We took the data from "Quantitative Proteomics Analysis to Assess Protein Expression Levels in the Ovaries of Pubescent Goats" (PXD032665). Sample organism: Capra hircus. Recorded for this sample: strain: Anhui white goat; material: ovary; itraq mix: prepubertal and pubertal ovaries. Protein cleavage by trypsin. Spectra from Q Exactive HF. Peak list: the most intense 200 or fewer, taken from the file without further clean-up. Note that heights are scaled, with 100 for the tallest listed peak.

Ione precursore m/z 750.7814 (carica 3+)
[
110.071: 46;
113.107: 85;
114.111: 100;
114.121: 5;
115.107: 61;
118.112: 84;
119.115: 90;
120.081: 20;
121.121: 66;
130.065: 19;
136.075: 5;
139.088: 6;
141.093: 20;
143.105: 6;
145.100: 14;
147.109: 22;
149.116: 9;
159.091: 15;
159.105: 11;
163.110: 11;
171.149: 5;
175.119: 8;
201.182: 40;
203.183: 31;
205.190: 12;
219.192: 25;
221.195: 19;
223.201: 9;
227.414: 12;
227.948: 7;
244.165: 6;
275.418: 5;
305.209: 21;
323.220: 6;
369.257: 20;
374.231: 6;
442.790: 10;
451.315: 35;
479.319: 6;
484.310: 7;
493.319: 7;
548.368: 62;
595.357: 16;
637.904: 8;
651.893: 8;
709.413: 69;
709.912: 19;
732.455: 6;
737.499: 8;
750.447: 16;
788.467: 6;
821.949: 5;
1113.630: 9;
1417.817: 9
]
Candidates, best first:
* (+304.21)-K(+304.21)FTFGLDWVPK(+304.21) (confidence 99%)
Formula: C88[13C]21H168N23[15N]3O24
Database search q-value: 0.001
Order not fixed by the main ion series: F4-G5, W8-V9
Ions assigned: 114.111: reporter, 119.115: reporter, 113.107: reporter, 118.112: reporter, 709.413: b7²⁺, 121.121: reporter, 548.368: y2, 115.107: reporter, 451.315: y1, 305.209: cleaved tag, 369.257: b1²⁺, 709.912: b7²⁺ M+1, 595.357: b5²⁺, 159.091: imm(W), 442.790: b2²⁺, 1417.817: b7, 737.499: b1, 651.893: b6²⁺, 484.310: b3-H2O²⁺, 493.319: b3²⁺, 114.121: reporter